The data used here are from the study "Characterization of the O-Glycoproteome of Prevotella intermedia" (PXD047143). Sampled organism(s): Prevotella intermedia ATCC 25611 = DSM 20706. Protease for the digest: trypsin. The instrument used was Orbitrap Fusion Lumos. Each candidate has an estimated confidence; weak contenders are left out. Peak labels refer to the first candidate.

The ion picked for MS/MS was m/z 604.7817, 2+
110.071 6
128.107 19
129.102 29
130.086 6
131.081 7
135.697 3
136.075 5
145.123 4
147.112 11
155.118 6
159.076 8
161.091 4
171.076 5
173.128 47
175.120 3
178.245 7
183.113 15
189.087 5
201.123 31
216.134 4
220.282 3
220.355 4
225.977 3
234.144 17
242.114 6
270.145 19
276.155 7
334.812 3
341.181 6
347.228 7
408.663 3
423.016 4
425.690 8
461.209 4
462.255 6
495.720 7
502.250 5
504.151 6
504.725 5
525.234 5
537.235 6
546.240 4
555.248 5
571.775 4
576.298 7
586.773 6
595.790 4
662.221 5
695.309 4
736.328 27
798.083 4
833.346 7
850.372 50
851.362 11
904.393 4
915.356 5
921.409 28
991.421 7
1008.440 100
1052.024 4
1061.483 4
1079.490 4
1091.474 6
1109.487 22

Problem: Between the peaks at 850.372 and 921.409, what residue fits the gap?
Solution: That is a gap of 71.037, so it matches alanine (A) (residue mass 71.037).

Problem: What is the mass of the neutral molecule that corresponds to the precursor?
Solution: 1207.549 Da. Working: subtract the proton mass 1.00728 from the m/z, then multiply by 2.

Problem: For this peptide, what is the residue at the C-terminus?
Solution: Lysine, written K.

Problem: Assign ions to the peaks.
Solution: 147.11 = y1, 234.14 = y2, 347.23 = y3, 462.26 = y4, 576.30 = y5, 736.33 = y6, 850.37 = y7, 425.69 = y7++, 921.41 = y8, 461.21 = y8++, 1008.44 = y9, 504.73 = y9++, 1109.49 = y10, 555.25 = y10++, 201.12 = b2, 129.10 = y1-H2O, 130.09 = y1-NH3, 216.13 = y2-H2O, 833.35 = y7-NH3, 991.42 = y9-NH3, 495.72 = y9-H2O++, 1091.47 = y10-H2O, 546.24 = y10-H2O++, 183.11 = b2-H2O, 270.15 = b3-H2O, 341.18 = b4-H2O, 173.13 = a2, 131.08 = int. SA-CO, 159.08 = int. SA, 161.09 = int. TS-CO, 171.08 = int. TS-H2O, 189.09 = int. TS, 504.15 = int. NC[Carbamidomethyl]ND

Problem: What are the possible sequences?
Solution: VTSANC[Carbamidomethyl]NDLSK
Certainty: confident, 99%